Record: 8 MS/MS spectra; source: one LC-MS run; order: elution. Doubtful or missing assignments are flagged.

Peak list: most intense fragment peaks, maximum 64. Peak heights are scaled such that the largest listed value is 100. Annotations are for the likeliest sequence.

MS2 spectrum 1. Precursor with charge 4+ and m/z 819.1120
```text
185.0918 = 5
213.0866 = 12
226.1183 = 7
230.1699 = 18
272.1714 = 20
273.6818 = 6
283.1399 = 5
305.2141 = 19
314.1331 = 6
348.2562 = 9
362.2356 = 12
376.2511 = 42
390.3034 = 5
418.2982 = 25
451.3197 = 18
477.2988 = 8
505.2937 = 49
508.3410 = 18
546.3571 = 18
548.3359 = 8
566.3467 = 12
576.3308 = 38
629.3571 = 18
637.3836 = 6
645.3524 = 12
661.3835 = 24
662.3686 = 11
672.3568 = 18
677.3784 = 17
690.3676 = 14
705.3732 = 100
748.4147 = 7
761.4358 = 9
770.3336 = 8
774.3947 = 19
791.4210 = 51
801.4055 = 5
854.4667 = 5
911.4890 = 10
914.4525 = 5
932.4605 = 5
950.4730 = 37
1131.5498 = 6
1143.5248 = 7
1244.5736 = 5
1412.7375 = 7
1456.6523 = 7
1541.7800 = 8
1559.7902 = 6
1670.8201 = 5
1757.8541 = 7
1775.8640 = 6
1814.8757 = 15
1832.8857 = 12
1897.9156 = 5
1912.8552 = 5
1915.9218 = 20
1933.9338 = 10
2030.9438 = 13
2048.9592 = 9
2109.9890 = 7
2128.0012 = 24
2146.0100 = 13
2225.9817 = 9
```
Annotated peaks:
- 272.1714: y2
- 770.3336: y6
- 418.2982: b1
- 546.3571: b2
- 661.3835: b3
- 748.4147: b4
- 672.3568: y6-H3PO4
- 1559.7902: y14-H3PO4
- 1775.8640: y16-H3PO4
- 1832.8857: y17-H3PO4
- 1912.8552: y17-H2O
- 1933.9338: y18-H3PO4
- 2048.9592: y19-H3PO4
- 2146.0100: y20-H3PO4
- 2225.9817: y20-H2O
- 932.4605: b6-H3PO4
- 390.3034: a1
- 314.1331: int. PDT
- 305.2141: cleaved tag
Candidates, best first:
1) (tmtpro)-LQDSS(ph)DPDTGSEEEVSSRLSPPHS(ph)PR (confidence 0.40)
2) (tmtpro)-LQDSS(ph)DPDTGSEEEVSSRLS(ph)PPHSPR (confidence 0.15)
3) (tmtpro)-LQDSSDPDT(ph)GSEEEVSSRLSPPHS(ph)PR (confidence 0.10)
4) anything else (confidence 0.35)
The fragments leave the site open.

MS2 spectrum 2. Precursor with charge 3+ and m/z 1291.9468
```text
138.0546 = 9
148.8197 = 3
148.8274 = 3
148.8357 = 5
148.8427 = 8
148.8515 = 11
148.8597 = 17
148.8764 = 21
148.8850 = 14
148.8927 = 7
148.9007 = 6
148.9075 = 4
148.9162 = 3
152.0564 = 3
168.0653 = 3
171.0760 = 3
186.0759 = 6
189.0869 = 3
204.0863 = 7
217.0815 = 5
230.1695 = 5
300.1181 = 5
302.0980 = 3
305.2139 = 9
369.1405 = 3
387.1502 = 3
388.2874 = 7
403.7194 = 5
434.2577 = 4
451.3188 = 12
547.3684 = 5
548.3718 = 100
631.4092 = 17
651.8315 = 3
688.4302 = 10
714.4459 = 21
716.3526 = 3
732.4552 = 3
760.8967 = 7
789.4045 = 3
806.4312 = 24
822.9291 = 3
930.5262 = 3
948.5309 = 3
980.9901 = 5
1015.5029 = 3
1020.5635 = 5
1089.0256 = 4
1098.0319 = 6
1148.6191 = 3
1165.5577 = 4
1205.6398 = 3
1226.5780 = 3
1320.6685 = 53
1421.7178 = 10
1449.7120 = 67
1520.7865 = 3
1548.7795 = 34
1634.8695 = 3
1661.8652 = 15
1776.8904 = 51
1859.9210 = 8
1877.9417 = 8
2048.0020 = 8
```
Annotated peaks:
- 451.3188: y1
- 548.3718: y2
- 434.2577: b1
- 806.4312: b4
- 403.7194: b4++
- 1020.5635: b6
- 1148.6191: b7
- 1205.6398: b8
- 1320.6685: b9
- 1449.7120: b10
- 1548.7795: b11
- 1661.8652: b12
- 1776.8904: b13
- 1877.9417: b14
- 1098.0319: b17++
- 1226.5780: b20++
- 631.4092: y3-H3PO4
- 732.4552: y4-H3PO4
- 948.5309: y6-H3PO4
- 789.4045: b4-NH3
- 651.8315: b9-H2O++
- 716.3526: b10-H2O++
- 822.9291: b12-NH3++
- 1859.9210: b14-H2O
- 980.9901: b15-H2O++
- 2048.0020: b16-H2O
- 1089.0256: b17-H2O++
- 1421.7178: a10
- 1520.7865: a11
- 171.0760: int. TS-H2O
- 189.0869: int. TS
- 217.0815: int. TD
- 302.0980: int. GDE
- 387.1502: int. EAGE
- 305.2139: cleaved tag
Candidates, best first:
1) (tmtpro)-ERTDLTQGDEVIDTTSEAGETSSTSETT(ph)PK(tmtpro) (confidence 0.95)
Calculated monoisotopic mass: 3872.8185 Da
Matched intensity: 70%
Backbone bonds with an ion: 15 of 29

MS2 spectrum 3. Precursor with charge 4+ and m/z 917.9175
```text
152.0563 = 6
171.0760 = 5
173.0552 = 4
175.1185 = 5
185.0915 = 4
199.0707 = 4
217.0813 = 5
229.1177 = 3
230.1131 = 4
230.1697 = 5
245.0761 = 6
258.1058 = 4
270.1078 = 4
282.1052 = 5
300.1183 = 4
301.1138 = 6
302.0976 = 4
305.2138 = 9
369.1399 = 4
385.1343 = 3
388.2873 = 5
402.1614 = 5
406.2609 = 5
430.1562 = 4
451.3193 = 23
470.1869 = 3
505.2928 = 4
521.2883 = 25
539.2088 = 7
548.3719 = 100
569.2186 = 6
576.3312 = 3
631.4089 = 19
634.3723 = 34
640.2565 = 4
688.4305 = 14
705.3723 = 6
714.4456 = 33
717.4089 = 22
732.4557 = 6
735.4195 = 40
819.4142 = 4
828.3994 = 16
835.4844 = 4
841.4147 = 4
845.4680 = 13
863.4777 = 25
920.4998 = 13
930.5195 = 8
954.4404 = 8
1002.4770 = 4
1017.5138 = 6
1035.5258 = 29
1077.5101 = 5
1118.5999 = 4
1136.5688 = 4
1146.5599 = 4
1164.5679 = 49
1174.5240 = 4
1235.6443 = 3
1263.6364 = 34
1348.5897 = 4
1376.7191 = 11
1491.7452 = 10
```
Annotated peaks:
- 451.3193: y1
- 548.3719: y2
- 406.2609: b1
- 521.2883: b2
- 634.3723: b3
- 735.4195: b4
- 863.4777: b5
- 920.4998: b6
- 1035.5258: b7
- 1164.5679: b8
- 1263.6364: b9
- 1376.7191: b10
- 1491.7452: b11
- 631.4089: y3-H3PO4
- 732.4557: y4-H3PO4
- 717.4089: b4-H2O
- 845.4680: b5-H2O
- 1017.5138: b7-H2O
- 1146.5599: b8-H2O
- 835.4844: a5
- 1136.5688: a8
- 1235.6443: a9
- 173.0552: int. GD
- 199.0707: int. DT-H2O
- 217.0813: int. DT
- 229.1177: int. DL
- 230.1131: int. TQ
- 245.0761: int. DE
- 258.1058: int. EAG
- 301.1138: int. QGD
- 302.0976: int. GDE
- 402.1614: int. TQGD
- 430.1562: int. QGDE
- 305.2138: cleaved tag
Candidates, best first:
1) (tmtpro)-TDLTQGDEVIDTTS(ph)EAGETSSTSETT(ph)PK(tmtpro) (confidence 0.15)
2) (tmtpro)-TDLTQGDEVIDTTSEAGETSSTS(ph)ETT(ph)PK(tmtpro) (confidence 0.15)
3) (tmtpro)-TDLTQGDEVIDTTSEAGETSS(ph)TSETT(ph)PK(tmtpro) (confidence 0.15)
4) (tmtpro)-TDLTQGDEVIDTTSEAGETS(ph)STSETT(ph)PK(tmtpro) (confidence 0.15)
5) anything else (confidence 0.40)
The fragments leave the site open.

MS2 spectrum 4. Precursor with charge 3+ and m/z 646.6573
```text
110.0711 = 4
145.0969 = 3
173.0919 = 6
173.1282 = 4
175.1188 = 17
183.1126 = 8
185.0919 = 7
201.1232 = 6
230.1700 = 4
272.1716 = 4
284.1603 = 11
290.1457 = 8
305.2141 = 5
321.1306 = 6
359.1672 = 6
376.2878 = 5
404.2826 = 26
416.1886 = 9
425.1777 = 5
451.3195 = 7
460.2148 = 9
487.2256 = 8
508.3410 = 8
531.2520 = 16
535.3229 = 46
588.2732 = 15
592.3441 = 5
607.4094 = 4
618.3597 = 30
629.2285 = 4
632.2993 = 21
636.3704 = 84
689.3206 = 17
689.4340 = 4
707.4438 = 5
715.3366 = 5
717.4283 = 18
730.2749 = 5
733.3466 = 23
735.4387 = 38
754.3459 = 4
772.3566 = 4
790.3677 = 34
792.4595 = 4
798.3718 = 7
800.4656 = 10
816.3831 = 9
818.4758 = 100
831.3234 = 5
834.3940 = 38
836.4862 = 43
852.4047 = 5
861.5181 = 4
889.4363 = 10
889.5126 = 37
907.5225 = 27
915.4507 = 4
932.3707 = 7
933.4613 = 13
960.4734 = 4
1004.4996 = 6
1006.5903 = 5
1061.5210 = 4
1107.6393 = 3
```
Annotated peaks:
- 175.1188: y1
- 290.1457: y2
- 629.2285: y5
- 730.2749: y6
- 831.3234: y7
- 932.3707: y8
- 404.2826: b1
- 535.3229: b2
- 636.3704: b3
- 735.4387: b4
- 836.4862: b5
- 907.5225: b6
- 1006.5903: b7
- 1107.6393: b8
- 359.1672: y3-H3PO4
- 460.2148: y4-H3PO4
- 531.2520: y5-H3PO4
- 632.2993: y6-H3PO4
- 733.3466: y7-H3PO4
- 834.3940: y8-H3PO4
- 933.4613: y9-H3PO4
- 1004.4996: y10-H3PO4
- 618.3597: b3-H2O
- 717.4283: b4-H2O
- 818.4758: b5-H2O
- 889.5126: b6-H2O
- 376.2878: a1
- 707.4438: a4
- 145.0969: int. TA-CO
- 173.0919: int. TA
- 173.1282: int. TV-CO
- 183.1126: int. TV-H2O
- 201.1232: int. TV
- 305.2141: cleaved tag
Candidates, best first:
1) (tmtpro)-VMTVTAVTTTATS(ph)DR (confidence 0.95)
Calculated monoisotopic mass: 1936.9501 Da
Matched intensity: 75%
Backbone bonds with an ion: 12 of 14

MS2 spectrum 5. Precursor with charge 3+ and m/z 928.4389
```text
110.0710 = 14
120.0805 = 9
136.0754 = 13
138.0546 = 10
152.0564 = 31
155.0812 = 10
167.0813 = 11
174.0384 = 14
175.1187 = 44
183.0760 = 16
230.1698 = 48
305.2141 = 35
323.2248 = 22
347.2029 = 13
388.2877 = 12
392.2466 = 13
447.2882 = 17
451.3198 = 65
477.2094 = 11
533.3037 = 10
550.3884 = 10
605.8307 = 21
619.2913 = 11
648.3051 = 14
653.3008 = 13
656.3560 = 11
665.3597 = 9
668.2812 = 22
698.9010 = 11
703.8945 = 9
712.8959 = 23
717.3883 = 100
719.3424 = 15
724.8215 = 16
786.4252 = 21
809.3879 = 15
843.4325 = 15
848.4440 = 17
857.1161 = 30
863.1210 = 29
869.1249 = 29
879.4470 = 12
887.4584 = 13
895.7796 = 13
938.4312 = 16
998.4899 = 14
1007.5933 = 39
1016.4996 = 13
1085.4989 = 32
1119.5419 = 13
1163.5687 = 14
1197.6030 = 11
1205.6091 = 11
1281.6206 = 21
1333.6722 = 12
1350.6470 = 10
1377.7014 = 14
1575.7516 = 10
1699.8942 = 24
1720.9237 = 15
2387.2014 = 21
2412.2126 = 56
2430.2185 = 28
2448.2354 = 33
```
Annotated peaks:
- 175.1187: y1
- 347.2029: y3
- 533.3037: y5
- 717.3883: y7
- 392.2466: b1
- 887.4584: y9-H3PO4
- 1016.4996: y10-H3PO4
- 1163.5687: y11-H3PO4
- 1377.7014: y13-H3PO4
- 447.2882: b3-H3PO4++
- 605.8307: b6-H3PO4++
- 656.3560: b7-H3PO4++
- 712.8959: b8-H3PO4++
- 895.7796: prec-H3PO4+++
- 120.0805: F immonium
- 305.2141: cleaved tag
Candidates, best first:
1) (tmtpro)-SK(tmtpro)S(ph)DSDTLFETS(ph)PSSVATR (confidence 0.80)
2) (tmtpro)-SK(tmtpro)S(ph)DSDTLFET(ph)SPSSVATR (confidence 0.05)
3) (tmtpro)-SK(tmtpro)SDS(ph)DTLFETS(ph)PSSVATR (confidence 0.05)
The fragments leave the site open.

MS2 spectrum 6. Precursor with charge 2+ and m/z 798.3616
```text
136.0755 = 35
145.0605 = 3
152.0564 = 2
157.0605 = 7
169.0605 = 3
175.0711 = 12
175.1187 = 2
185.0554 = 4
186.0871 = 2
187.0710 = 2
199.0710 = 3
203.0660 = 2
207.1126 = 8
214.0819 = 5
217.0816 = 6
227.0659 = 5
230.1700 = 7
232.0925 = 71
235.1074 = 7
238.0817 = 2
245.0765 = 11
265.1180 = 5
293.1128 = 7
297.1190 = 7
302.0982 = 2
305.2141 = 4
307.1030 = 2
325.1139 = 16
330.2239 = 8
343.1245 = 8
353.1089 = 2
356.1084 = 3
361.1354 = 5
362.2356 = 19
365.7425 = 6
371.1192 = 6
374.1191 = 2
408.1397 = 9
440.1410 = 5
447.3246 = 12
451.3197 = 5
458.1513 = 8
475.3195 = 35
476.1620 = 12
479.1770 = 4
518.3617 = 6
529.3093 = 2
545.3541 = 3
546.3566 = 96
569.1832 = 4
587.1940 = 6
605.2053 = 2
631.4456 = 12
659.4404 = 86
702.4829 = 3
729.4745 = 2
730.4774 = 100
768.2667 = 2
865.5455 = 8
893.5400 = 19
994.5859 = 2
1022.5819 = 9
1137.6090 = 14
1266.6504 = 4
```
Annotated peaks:
- 362.2356: b1
- 475.3195: b2
- 546.3566: b3
- 659.4404: b4
- 730.4774: b5
- 893.5400: b6
- 1022.5819: b7
- 1137.6090: b8
- 1266.6504: b9
- 175.0711: y2-H3PO4
- 232.0925: y3-H3PO4
- 361.1354: y4-H3PO4
- 476.1620: y5-H3PO4
- 605.2053: y6-H3PO4
- 768.2667: y7-H3PO4
- 447.3246: a2
- 518.3617: a3
- 631.4456: a4
- 702.4829: a5
- 865.5455: a6
- 994.5859: a7
- 169.0605: int. EG-H2O
- 187.0710: int. EG
- 207.1126: int. AY-CO
- 217.0816: int. ED-CO
- 227.0659: int. ED-H2O
- 235.1074: int. AY
- 245.0765: int. ED
- 265.1180: int. YE-CO
- 293.1128: int. YE
- 302.0982: int. DEG
- 356.1084: int. EDE-H2O
- 374.1191: int. EDE
- 408.1397: int. YED
- 479.1770: int. AYED
- 136.0755: Y immonium
- 305.2141: cleaved tag
Candidates, best first:
1) (tmtpro)-GIAIAYEDEGS(ph)S (confidence 0.55)
2) (tmtpro)-GIAIAYEDEGSS(ph) (confidence 0.40)
The fragments leave the site open.

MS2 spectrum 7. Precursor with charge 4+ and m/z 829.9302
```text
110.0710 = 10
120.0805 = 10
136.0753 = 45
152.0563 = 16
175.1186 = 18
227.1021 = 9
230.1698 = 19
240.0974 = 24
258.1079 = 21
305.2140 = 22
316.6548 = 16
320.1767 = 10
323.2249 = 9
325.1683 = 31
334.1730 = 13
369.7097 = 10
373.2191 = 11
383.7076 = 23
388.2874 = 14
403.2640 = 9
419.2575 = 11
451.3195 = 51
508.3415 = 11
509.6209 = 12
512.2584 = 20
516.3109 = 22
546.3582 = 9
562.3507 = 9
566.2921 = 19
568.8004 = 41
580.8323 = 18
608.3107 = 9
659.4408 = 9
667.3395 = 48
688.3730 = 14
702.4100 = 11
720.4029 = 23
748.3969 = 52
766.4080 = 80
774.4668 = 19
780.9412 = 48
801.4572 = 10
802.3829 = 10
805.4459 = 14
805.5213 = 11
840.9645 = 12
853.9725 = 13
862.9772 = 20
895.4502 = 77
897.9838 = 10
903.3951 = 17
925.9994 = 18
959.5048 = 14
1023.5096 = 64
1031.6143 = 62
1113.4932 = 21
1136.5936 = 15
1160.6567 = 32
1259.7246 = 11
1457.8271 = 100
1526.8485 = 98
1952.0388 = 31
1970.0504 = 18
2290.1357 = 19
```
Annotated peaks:
- 175.1186: y1
- 373.2191: y3
- 805.5213: y4
- 403.2640: y4++
- 1031.6143: y6
- 516.3109: y6++
- 1160.6567: y7
- 580.8323: y7++
- 1259.7246: y8
- 1457.8271: y10
- 608.3107: y13+++
- 419.2575: b1
- 566.2921: b2
- 667.3395: b3
- 766.4080: b4
- 895.4502: b5
- 1023.5096: b6
- 1136.5936: b7
- 1526.8485: y11-H3PO4
- 862.9772: y13-H3PO4++
- 1970.0504: y16-H3PO4
- 702.4100: b4-CH4SO
- 748.3969: b4-H2O
- 959.5048: b6-CH4SO
- 227.1021: int. EP
- 240.0974: int. EQ-H2O
- 258.1079: int. EQ
- 562.3507: int. EK(tmtpro)
- 305.2140: cleaved tag
Candidates, best first:
1) (tmtpro)-NM(ox)TVEQLLTGSPTS(ph)PTVEPEK(tmtpro)PTR (confidence 0.90)
2) (tmtpro)-NM(ox)TVEQLLTGSPT(ph)SPTVEPEK(tmtpro)PTR (confidence 0.05)
The fragments leave the site open.
Calculated monoisotopic mass: 3315.6919 Da
Matched intensity: 58%
Backbone bonds with an ion: 15 of 23

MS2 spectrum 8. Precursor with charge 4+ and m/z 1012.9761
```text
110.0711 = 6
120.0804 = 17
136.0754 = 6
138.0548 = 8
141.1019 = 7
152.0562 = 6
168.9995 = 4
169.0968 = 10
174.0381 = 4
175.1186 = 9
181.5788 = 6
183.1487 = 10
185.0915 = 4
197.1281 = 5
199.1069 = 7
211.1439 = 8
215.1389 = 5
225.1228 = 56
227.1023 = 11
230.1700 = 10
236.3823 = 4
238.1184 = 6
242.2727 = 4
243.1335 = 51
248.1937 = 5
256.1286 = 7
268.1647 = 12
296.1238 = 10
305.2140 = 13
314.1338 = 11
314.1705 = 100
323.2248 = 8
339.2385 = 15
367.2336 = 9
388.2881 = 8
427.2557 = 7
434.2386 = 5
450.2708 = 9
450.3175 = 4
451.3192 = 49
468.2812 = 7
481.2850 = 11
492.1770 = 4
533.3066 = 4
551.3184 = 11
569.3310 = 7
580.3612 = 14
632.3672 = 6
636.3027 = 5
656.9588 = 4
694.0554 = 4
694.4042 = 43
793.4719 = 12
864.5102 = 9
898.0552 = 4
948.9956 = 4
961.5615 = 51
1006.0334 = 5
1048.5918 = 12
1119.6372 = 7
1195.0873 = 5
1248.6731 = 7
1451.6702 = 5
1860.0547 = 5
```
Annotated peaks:
- 451.3192: y1
- 580.3612: y2
- 864.5102: y5
- 961.5615: y6
- 481.2850: y6++
- 1048.5918: y7
- 1119.6372: y8
- 1248.6731: y9
- 243.1335: b2
- 314.1705: b3
- 427.2557: b4
- 551.3184: y8-H2O++
- 225.1228: b2-H2O
- 215.1389: a2
- 141.1019: int. PA-CO
- 169.0968: int. PA
- 183.1487: int. IP-CO
- 185.0915: int. SP
- 199.1069: int. PE-CO
- 211.1439: int. IP
- 227.1023: int. PE
- 238.1184: int. ASP-H2O
- 256.1286: int. ASP
- 268.1647: int. PLG
- 296.1238: int. PDT-H2O
- 314.1338: int. PDT
- 367.2336: int. PLGV
- 468.2812: int. PLGVT
- 136.0754: Y immonium
- 305.2140: cleaved tag
Candidates, best first:
1) (ac)-SIAIPLGVTT(ph)PDTSYSDM(ox)AAGSDPESVEASPAVNEK(tmtpro) (confidence 0.40)
2) (ac)-SIAIPLGVT(ph)TPDTSYSDM(ox)AAGSDPESVEASPAVNEK(tmtpro) (confidence 0.15)
3) (ac)-SIAIPLGVTTPDTS(ph)YSDM(ox)AAGSDPESVEASPAVNEK(tmtpro) (confidence 0.10)
4) (ac)-SIAIPLGVTTPDTSYS(ph)DM(ox)AAGSDPESVEASPAVNEK(tmtpro) (confidence 0.05)
5) anything else (confidence 0.30)
The fragments leave the site open.

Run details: Species sampled: Mus musculus. Sample details: material: chondrocytes; extract: phosphopeptide enriched (Fe-NTA); fraction: 03. Proteins were digested with trypsin. Instrument of acquisition: Orbitrap Fusion Lumos.